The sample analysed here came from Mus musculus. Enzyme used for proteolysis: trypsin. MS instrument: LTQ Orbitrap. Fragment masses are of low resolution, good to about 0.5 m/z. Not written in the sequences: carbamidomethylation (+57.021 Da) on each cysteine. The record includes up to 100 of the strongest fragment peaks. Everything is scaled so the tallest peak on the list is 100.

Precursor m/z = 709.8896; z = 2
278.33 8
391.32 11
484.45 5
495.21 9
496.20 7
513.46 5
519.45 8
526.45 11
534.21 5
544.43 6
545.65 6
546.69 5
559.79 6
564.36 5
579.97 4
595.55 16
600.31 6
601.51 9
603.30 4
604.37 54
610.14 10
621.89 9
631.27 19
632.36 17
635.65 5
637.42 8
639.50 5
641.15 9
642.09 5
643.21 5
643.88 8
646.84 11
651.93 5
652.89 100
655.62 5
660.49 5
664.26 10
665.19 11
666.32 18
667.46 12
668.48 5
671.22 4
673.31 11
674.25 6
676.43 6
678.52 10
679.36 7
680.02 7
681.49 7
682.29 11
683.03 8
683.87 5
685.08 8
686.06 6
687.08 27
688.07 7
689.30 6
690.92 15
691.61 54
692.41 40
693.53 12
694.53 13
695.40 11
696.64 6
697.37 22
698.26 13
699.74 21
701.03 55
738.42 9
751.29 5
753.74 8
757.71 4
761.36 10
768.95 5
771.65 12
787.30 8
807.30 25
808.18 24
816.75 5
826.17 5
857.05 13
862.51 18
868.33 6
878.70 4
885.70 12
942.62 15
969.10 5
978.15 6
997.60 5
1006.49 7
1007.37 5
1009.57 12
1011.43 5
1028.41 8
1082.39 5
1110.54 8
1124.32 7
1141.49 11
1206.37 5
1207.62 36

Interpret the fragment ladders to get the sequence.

The neutral mass is 1417.765 Da for the 2+ precursor at m/z 709.8896.

y-ion ladder, read starting at the C-terminus, from H2O plus a proton (19.018):
y2 278.33: +259.31 = a gap that fits C(+57.02) + V, or K/Q + M (order open)
y3 391.32: +112.99 = L/I
y4 519.45: +128.13 = K/Q
y6 761.36: +241.91 = a gap that fits E + L/I, or K/Q + N (order open)
y7 862.51: +101.15 = T
y8 1009.57: +147.06 = F
y9 1110.54: +100.97 = T
y10 1207.62: +97.08 = P
From the end of the y ladder to the whole peptide (MH+): 211.15 = a gap that fits N + P (order open)

b ladder, read from the N-terminal end, beginning with a proton (1.007):
b ion 787.30: +786.29 = residues not identified by this step
b ion 1028.41: +241.11 = a gap that fits K/Q + L/I (order open)
b ion 1141.49: +113.08 = L/I
Final b -> MH+ less water: 259.27 = a gap that fits C(+57.02) + V, or K/Q + M (order open)

The complement of y 761.36 lies 128.88 from b 787.30: E
The complement of y 519.45 lies 113.03 from b 787.30: L/I

What the steps support is <gap 211.15>PTFTEL(K/Q)L<gap 259.31>; they leave the rest open. Mass does not tell L from I, so L stands for either.

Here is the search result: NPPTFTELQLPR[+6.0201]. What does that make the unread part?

NP weighs 211.096, for the gap of 211.15.
PR[+6.0201] weighs 259.174, for the gap of 259.31.
Total: 1417.766 Da calculated, 1417.765 Da from the precursor.

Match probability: 99%
Fragment ions: y2 = 278.33 | y3 = 391.32 | y4 = 519.45 | y10++ = 604.37 | b6-NH3 = 641.15 | y11++ = 652.89 | precursor-H2O++ = 701.03 | y6 = 761.36 | b7 = 787.30 | y7 = 862.51 | y8 = 1009.57 | b9-NH3 = 1011.43 | b9 = 1028.41 | y9 = 1110.54 | b10 = 1141.49 | y10 = 1207.62